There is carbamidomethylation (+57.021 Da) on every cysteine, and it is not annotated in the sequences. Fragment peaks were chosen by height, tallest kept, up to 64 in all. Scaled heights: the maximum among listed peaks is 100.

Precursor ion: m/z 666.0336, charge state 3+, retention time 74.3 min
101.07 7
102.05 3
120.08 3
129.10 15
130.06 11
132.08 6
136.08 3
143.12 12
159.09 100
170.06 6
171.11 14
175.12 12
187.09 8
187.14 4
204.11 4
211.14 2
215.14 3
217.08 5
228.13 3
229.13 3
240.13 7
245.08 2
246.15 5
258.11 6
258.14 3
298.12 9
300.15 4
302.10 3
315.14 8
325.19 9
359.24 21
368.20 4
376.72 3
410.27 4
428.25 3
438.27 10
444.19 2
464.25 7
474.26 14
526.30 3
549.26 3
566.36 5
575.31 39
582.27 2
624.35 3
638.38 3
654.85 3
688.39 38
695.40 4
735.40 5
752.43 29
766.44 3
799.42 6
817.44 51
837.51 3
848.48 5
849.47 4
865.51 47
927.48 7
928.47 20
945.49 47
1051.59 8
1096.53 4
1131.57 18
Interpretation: VAEKPLNIWQELTDLAR
Reliability: secure, 99%
Modified residues: none | Calculated mass: 1995.0789 Da | Error: +0.0 ppm | Explained intensity: 86% | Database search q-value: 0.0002 | Source protein: Kynurenine--oxoglutarate transaminase 3-like (LOC116293035, A0A6P8HMP6) | Residues: 64-80 | Precursor neutral mass: 1995.079 Da | Residues the ladder does not order: V1-A2, P5-L6
Interpreted peaks: 175.12 y1; 246.15 y2; 359.24 y3; 474.26 y4; 575.31 y5; 688.39 y6; 817.44 y7; 945.49 y8; 1131.57 y9; 171.11 b2; 300.15 b3; 428.25 b4; 638.38 b6; 752.43 b7; 376.72 b7²⁺; 865.51 b8; 1051.59 b9; 526.30 b9²⁺; 654.85 b11²⁺; 229.13 y2-NH3; 799.42 y7-H2O; 927.48 y8-H2O; 928.47 y8-NH3; 464.25 y8-H2O²⁺; 735.40 b7-NH3; 368.20 b7-NH3²⁺; 848.48 b8-NH3; 143.12 a2; 837.51 a8; 187.14 int LT-CO; 211.14 int PL; 215.14 int LT; 217.08 int TD; 228.13 int LN; 240.13 int EK-H2O; 258.11 int QE; 258.14 int EK; 315.14 int WQ; 325.19 int PLN; 438.27 int PLNI; 444.19 int WQE; 624.35 int PLNIW; 101.07 Q immonium; 102.05 E immonium; 159.09 W immonium

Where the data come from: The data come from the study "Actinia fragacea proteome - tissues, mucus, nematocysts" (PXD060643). The biological material was derived from Actinia fragacea. Sample conditions: extract: SDT buffer protein extract, trypsin digest. Enzyme used for proteolysis: trypsin. Instrument = Q Exactive HF.